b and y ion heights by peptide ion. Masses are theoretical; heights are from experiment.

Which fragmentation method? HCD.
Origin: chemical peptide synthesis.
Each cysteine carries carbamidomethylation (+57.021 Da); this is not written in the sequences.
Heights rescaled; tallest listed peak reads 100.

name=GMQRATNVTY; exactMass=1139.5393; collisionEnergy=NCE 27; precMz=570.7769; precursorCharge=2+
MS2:
#1 182.081 -- 63 = y1
#2 189.069 -- 2 = b2
#3 283.129 -- 89 = y2
#4 380.182 -- 10 = b7++
#5 382.197 -- 2 = y3
#6 429.716 -- 22 = b8++
#7 473.229 -- 6 = b4
#8 480.240 -- 47 = b9++
#9 544.266 -- 6 = b5
#10 645.314 -- 13 = b6
#11 759.357 -- 48 = b7
#12 824.426 -- 3 = y7
#13 858.425 -- 100 = b8
#14 952.485 -- 4 = y8
#15 959.473 -- 36 = b9

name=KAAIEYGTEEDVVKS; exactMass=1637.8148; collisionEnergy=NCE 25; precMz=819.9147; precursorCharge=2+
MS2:
#1 200.139 -- 14 = b2
#2 234.145 -- 100 = y2
#3 271.176 -- 14 = b3
#4 333.213 -- 29 = y3
#5 384.261 -- 43 = b4
#6 432.282 -- 14 = y4
#7 513.303 -- 29 = b5
#8 547.309 -- 7 = y5
#9 604.278 -- 29 = b11++
#10 653.812 -- 14 = b12++
#11 676.366 -- 36 = b6
#12 767.393 -- 14 = b14++
#13 834.436 -- 7 = b8
#14 963.478 -- 43 = b9
#15 1092.521 -- 7 = b10
#16 1126.526 -- 36 = y10
#17 1207.548 -- 43 = b11
#18 1255.569 -- 36 = y11
#19 1306.616 -- 43 = b12
#20 1405.685 -- 64 = b13
#21 1439.690 -- 14 = y13

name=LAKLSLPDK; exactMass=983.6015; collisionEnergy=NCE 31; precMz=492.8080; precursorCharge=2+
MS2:
#1 147.113 -- 100 = y1
#2 185.128 -- 31 = b2
#3 262.140 -- 15 = y2
#4 313.223 -- 10 = b3
#5 359.193 -- 63 = y3
#6 400.747 -- 83 = y7++
#7 426.307 -- 19 = b4
#8 436.266 -- 43 = y8++
#9 472.277 -- 11 = y4
#10 513.340 -- 9 = b5
#11 559.309 -- 48 = y5
#12 626.424 -- 14 = b6
#13 672.393 -- 65 = y6
#14 800.488 -- 39 = y7
#15 838.503 -- 6 = b8
#16 871.525 -- 19 = y8

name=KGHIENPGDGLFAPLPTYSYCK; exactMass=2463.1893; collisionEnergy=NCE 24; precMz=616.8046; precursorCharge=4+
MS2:
#1 147.113 -- 3 = y1
#2 307.143 -- 2 = y2
#3 360.655 -- 1 = y5++
#4 388.706 -- 1 = b7++
#5 417.217 -- 5 = b8++
#6 422.547 -- 2 = b12+++
#7 446.226 -- 9 = b13+++
#8 459.705 -- 66 = y7++
#9 470.207 -- 3 = y3
#10 474.730 -- 5 = b9++
#11 478.577 -- 3 = b14+++
#12 503.241 -- 15 = b10++
#13 516.272 -- 1 = b15+++
#14 557.239 -- 6 = y4
#15 559.783 -- 37 = b11++
#16 564.773 -- 9 = y9++
#17 600.292 -- 3 = y10++
#18 633.317 -- 55 = b12++
#19 668.836 -- 100 = b13++
#20 679.352 -- 5 = b6
#21 717.362 -- 13 = b14++
#22 720.302 -- 11 = y5
#23 773.904 -- 10 = b15++
#24 821.350 -- 10 = y6
#25 822.431 -- 1 = b16++
#26 872.954 -- 1 = b17++
#27 918.403 -- 69 = y7
#28 948.453 -- 3 = b9
#29 1005.475 -- 7 = b10
#30 1031.487 -- 3 = y8
#31 1118.559 -- 9 = b11
#32 1128.539 -- 9 = y9
#33 1265.627 -- 2 = b12
#34 1336.664 -- 4 = b13

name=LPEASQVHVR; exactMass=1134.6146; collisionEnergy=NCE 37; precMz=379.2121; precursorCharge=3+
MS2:
#1 175.119 -- 62 = y1
#2 206.127 -- 21 = y3++
#3 211.144 -- 4 = b2
#4 255.661 -- 4 = y4++
#5 274.187 -- 49 = y2
#6 319.690 -- 1 = y5++
#7 340.187 -- 2 = b3
#8 363.206 -- 13 = y6++
#9 398.725 -- 5 = y7++
#10 411.246 -- 100 = y3
#11 510.315 -- 60 = y4
#12 638.373 -- 26 = y5
#13 725.405 -- 49 = y6
#14 796.442 -- 37 = y7
#15 925.485 -- 24 = y8

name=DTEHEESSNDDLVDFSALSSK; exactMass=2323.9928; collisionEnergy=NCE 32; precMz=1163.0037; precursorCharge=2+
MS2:
#1 147.113 -- 25 = y1
#2 234.145 -- 51 = y2
#3 321.177 -- 100 = y3
#4 434.261 -- 60 = y4
#5 483.183 -- 88 = b4
#6 505.298 -- 49 = y5
#7 572.705 -- 4 = b10++
#8 592.330 -- 65 = y6
#9 612.226 -- 100 = b5
#10 630.218 -- 21 = b11++
#11 686.760 -- 23 = b12++
#12 736.295 -- 9 = b13++
#13 739.398 -- 68 = y7
#14 741.269 -- 84 = b6
#15 793.808 -- 9 = b14++
#16 828.301 -- 32 = b7
#17 854.425 -- 82 = y8
#18 915.333 -- 12 = b8
#19 953.494 -- 23 = y9
#20 990.445 -- 42 = y18++
#21 1029.376 -- 12 = b9
#22 1046.435 -- 5 = b19++
#23 1054.966 -- 7 = y19++
#24 1066.578 -- 26 = y10
#25 1105.490 -- 9 = y20++
#26 1144.402 -- 18 = b10
#27 1181.605 -- 18 = y11
#28 1259.429 -- 47 = b11
#29 1296.632 -- 11 = y12
#30 1372.514 -- 39 = b12
#31 1410.675 -- 9 = y13
#32 1471.582 -- 26 = b13
#33 1497.707 -- 16 = y14
#34 1584.739 -- 26 = y15
#35 1586.609 -- 30 = b14
#36 1713.781 -- 18 = y16
#37 1733.677 -- 5 = b15
#38 1842.824 -- 12 = y17
#39 1891.746 -- 5 = b17
#40 1979.883 -- 4 = y18

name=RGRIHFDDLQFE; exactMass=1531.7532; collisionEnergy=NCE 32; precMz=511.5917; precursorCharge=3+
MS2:
#1 148.060 -- 24 = y1
#2 295.129 -- 28 = y2
#3 310.691 -- 1 = b5++
#4 370.231 -- 1 = b3
#5 384.225 -- 1 = b6++
#6 441.738 -- 19 = b7++
#7 499.252 -- 100 = b8++
#8 555.794 -- 35 = b9++
#9 619.823 -- 80 = b10++
#10 693.357 -- 4 = b11++

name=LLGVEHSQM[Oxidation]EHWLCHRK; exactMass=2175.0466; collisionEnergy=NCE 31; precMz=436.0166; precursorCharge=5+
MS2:
#1 147.113 -- 11 = y1
#2 220.640 -- 4 = y3++
#3 227.175 -- 24 = b2
#4 300.655 -- 4 = y4++
#5 303.214 -- 12 = y2
#6 346.180 -- 12 = y7+++
#7 357.197 -- 5 = y5++
#8 432.732 -- 4 = b8++
#9 440.273 -- 40 = y3
#10 450.237 -- 45 = y6++
#11 509.903 -- 8 = y11+++
#12 518.767 -- 52 = y7++
#13 555.589 -- 67 = y12+++
#14 583.288 -- 21 = y8++
#15 598.603 -- 39 = y13+++
#16 600.303 -- 85 = y4
#17 631.626 -- 16 = y14+++
#18 639.301 -- 12 = b11++
#19 650.633 -- 100 = y15+++
#20 656.806 -- 19 = y9++
#21 713.388 -- 82 = y5
#22 720.835 -- 15 = y10++
#23 732.340 -- 92 = b12++
#24 764.351 -- 71 = y11++
#25 832.880 -- 32 = y12++
#26 897.402 -- 17 = y13++
#27 899.467 -- 63 = y6
#28 1036.526 -- 6 = y7

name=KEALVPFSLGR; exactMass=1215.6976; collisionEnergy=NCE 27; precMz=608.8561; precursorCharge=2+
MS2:
#1 258.145 -- 7 = b2
#2 329.182 -- 5 = b3
#3 442.266 -- 8 = b4
#4 541.334 -- 35 = b5
#5 579.325 -- 1 = y5
#6 676.378 -- 100 = y6
#7 775.446 -- 21 = y7
#8 888.530 -- 9 = y8
#9 959.567 -- 26 = y9
#10 1088.610 -- 21 = y10

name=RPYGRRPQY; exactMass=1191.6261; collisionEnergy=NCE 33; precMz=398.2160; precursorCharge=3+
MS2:
#1 182.081 -- 21 = y1
#2 254.161 -- 34 = b2
#3 315.677 -- 12 = b5++
#4 388.712 -- 4 = y6++
#5 393.728 -- 8 = b6++
#6 407.193 -- 10 = y3
#7 417.224 -- 10 = b3
#8 442.254 -- 38 = b7++
#9 470.243 -- 8 = y7++
#10 474.246 -- 8 = b4
#11 518.770 -- 100 = y8++
#12 563.294 -- 8 = y4
#13 630.347 -- 6 = b5

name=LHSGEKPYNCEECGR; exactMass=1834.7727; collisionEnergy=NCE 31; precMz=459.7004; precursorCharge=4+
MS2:
#1 175.119 -- 10 = y1
#2 196.589 -- 6 = y3++
#3 232.140 -- 44 = y2
#4 251.150 -- 60 = b2
#5 262.627 -- 1 = b5++
#6 338.182 -- 8 = b3
#7 342.838 -- 2 = b9+++
#8 392.171 -- 100 = y3
#9 396.182 -- 4 = b10+++
#10 456.732 -- 13 = b8++
#11 513.754 -- 13 = b9++
#12 521.214 -- 71 = y4
#13 524.246 -- 15 = b5
#14 593.769 -- 16 = b10++
#15 650.256 -- 12 = y5
#16 652.341 -- 5 = b6
#17 658.290 -- 6 = b11++
#18 722.812 -- 1 = b12++
#19 912.457 -- 1 = b8